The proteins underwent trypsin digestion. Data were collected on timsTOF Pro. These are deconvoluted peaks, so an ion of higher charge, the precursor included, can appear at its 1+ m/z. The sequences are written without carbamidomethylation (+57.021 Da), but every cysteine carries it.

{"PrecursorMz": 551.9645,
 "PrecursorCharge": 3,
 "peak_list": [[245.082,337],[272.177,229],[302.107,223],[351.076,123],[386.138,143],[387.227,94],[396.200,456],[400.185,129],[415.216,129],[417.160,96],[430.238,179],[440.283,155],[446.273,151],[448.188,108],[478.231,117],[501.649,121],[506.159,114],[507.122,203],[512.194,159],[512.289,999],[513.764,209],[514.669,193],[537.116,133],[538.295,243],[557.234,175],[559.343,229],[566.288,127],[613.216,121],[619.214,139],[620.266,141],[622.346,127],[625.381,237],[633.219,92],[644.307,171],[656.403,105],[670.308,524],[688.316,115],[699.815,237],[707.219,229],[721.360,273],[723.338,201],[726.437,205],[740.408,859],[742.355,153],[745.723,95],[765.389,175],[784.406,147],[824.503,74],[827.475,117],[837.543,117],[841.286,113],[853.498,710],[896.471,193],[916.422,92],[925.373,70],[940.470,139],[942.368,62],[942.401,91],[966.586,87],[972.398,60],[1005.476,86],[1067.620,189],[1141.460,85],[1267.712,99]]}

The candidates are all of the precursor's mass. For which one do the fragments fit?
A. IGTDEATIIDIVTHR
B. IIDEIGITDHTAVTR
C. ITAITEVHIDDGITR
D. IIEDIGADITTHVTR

The answer is A. Count of matched b and y ions: 8 for A, 1 for B, 1 for C and 2 for D.

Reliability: almost certain, 99%
Peak assignments: y4 512.29; y6 740.41; y7 853.50; b7-H2O 670.31; y3-NH3 396.20; y5 625.38; b9-H2O 896.47; y9 1067.62; b7 688.32; y11 1267.71; internal-TDEA 417.16; y8 966.59